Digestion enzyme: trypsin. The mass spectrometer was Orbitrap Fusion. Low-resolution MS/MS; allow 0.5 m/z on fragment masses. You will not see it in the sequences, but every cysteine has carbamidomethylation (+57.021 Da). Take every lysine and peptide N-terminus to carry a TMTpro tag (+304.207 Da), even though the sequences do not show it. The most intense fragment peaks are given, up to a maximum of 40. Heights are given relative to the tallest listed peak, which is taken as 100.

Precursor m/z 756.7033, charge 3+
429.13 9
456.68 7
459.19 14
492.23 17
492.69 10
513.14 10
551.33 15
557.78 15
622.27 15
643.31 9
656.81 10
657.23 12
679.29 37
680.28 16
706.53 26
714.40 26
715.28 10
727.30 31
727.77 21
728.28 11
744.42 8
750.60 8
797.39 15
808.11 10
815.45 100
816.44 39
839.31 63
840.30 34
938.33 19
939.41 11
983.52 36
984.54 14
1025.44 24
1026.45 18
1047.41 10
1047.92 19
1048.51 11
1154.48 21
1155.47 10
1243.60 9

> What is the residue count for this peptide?
Its length is 16 residues.

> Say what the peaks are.
815.45 (b4); 839.31 (y6); 816.44 (b4 M+1); 679.29 (y5); 983.52 (b6); 840.30 (y6 M+1); 727.30 (y12++); 714.40 (b3); 706.53 (b10-H2O++); 1025.44 (y8); 1154.48 (y9); 938.33 (y7); 1047.92 (b15++); 1026.45 (y8 M+1); 680.28 (y5 M+1); 797.39 (b4-H2O); 622.27 (y4); 551.33 (b2); 557.78 (b7++); 984.54 (b6 M+1); 459.19 (y3); 939.41 (y7 M+1); 656.81 (b9-H2O++); 1155.47 (y9 M+1); 715.28 (b3 M+1); 513.14 (y8++ or y13-H2O+++); 1243.60 (b8); 643.31 (y10++); 750.60 (parent-H2O+++); 456.68 (b5++)

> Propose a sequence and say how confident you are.
FVYTPAMESVCGYFHR (99%)

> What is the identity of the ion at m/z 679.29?
The peak at m/z 679.29 is assigned to y5, which represents the last 5 residues (GYFHR), charge 1+.